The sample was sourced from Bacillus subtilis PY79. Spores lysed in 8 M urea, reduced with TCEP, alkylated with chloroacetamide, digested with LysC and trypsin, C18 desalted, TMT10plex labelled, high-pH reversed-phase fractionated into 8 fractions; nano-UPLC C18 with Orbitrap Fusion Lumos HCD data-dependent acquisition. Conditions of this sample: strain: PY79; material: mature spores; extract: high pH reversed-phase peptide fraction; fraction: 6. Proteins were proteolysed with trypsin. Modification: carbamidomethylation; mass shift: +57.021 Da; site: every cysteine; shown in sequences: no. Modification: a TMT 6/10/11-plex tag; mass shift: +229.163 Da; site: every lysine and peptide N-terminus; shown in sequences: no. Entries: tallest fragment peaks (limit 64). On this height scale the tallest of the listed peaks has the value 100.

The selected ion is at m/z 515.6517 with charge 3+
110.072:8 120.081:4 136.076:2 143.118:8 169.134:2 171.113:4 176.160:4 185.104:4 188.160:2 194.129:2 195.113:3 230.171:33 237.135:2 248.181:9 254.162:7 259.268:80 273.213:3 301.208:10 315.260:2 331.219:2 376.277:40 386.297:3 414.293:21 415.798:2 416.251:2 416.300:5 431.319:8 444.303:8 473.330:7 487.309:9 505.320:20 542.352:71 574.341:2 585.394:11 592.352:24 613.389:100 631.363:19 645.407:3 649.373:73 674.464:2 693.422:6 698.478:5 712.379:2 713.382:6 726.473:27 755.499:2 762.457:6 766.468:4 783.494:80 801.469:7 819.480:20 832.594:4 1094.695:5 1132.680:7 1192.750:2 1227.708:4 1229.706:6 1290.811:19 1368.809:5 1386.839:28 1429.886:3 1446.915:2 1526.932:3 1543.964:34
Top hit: ALQALGLGSEK, 0.99
Molecular formula: C63[13C]8H123N15[15N]2O20; Precursor error: -0.4 ppm; Matched intensity: 67%; Cleavages seen: 10 of 10; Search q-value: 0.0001; Protein: Negative regulator of genetic competence ClpC/MecB (clpC, P37571); Location: 49-59; Species: Bacillus subtilis; Neutral mass: 1543.933 Da; Order not shown by the fragments: none
Fragment ions: int. LG-CO (143.12), int. LG (171.11), intact tag (230.17), a1+ (273.21), b1+ (301.21), y1+ (376.28), a2+ (386.30), b2+ (414.29), y2-H2O+ (487.31), y2+ (505.32), b3+ (542.35), y3-H2O+ (574.34), a4+ (585.39), y3+ (592.35), b4+ (613.39), y4-H2O+ (631.36), y4+ (649.37), a5+ (698.48), b5+ (726.47), a6+ (755.50), y5+ (762.46), b6-NH3+ (766.47), b6+ (783.49), y6-H2O+ (801.47), y6+ (819.48), y10-NH3+ (1227.71)